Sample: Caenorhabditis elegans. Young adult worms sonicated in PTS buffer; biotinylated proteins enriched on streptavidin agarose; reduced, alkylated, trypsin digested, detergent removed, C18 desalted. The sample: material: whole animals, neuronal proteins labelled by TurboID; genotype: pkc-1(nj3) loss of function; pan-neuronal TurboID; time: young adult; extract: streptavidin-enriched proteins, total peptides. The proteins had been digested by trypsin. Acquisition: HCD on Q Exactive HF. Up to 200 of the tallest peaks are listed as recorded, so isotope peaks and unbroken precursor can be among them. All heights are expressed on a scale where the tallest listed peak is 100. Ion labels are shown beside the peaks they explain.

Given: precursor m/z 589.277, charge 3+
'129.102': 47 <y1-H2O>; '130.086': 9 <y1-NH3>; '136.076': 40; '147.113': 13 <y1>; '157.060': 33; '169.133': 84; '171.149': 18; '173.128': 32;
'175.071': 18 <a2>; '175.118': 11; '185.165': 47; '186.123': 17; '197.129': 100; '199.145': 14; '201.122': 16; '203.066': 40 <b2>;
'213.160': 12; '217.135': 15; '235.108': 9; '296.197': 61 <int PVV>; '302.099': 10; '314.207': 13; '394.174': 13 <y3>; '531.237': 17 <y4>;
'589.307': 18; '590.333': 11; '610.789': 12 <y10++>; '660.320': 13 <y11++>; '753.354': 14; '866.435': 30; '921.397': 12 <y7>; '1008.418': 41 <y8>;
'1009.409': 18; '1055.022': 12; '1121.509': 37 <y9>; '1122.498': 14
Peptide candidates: {"SDFPVVLSFENHC(cam)SK": "secure"}
Modified residues: carbamidomethylation on C13
Molecular formula: C78H116N20O25S
Calculated mass: 1764.8141 Da
Share of listed intensity explained: 36%
Backbone bonds with an ion: 9 of 14
Protein match: 1-phosphatidylinositol 4,5-bisphosphate phosphodiesterase beta egl-8 (egl-8, G5EBH0)
Residues: 428-442
Measured neutral mass: 1764.809 Da